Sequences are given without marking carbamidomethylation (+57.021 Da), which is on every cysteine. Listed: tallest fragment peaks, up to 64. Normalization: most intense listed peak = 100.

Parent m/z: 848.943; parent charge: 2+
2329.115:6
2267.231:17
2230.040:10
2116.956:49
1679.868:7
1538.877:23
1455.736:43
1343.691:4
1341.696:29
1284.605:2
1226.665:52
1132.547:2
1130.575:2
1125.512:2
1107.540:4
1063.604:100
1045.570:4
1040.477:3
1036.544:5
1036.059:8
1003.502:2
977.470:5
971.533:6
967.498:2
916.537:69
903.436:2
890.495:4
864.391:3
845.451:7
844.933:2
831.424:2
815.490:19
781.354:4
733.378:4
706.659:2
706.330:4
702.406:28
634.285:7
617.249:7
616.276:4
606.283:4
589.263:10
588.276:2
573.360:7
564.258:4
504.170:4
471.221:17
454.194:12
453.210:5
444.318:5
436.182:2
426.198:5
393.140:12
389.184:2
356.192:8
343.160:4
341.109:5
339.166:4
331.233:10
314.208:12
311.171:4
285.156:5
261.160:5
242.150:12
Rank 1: AGINDYFTIEELIAK
Est. probability: 99%
Calculated monoisotopic mass: 1695.8720 Da | Backbone bonds with an ion: 10 of 14
Fragment assignments: 331.233 [y3+] | 444.318 [y4+] | 573.360 [y5+] | 702.406 [y6+] | 815.490 [y7+] | 916.537 [y8+] | 1063.604 [y9+] | 1226.665 [y10+] | 1341.696 [y11+] | 1455.736 [y12+] | 242.150 [b3+] | 356.192 [b4+] | 471.221 [b5+] | 634.285 [b6+] | 781.354 [b7+] | 314.208 [y3-NH3+] | 339.166 [b4-NH3+] | 453.210 [b5-H2O+] | 454.194 [b5-NH3+] | 616.276 [b6-H2O+] | 617.249 [b6-NH3+] | 864.391 [b8-H2O+] | 977.470 [b9-H2O+] | 285.156 [int. GIN] | 343.160 [int. IND] | 393.140 [int. NDY]

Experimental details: The sample was obtained from Nematostella vectensis. Proteins were proteolysed with trypsin. Instrument = Q Exactive. The peak lists were processed by MaxQuant, which moves fragments of known charge to their 1+ m/z.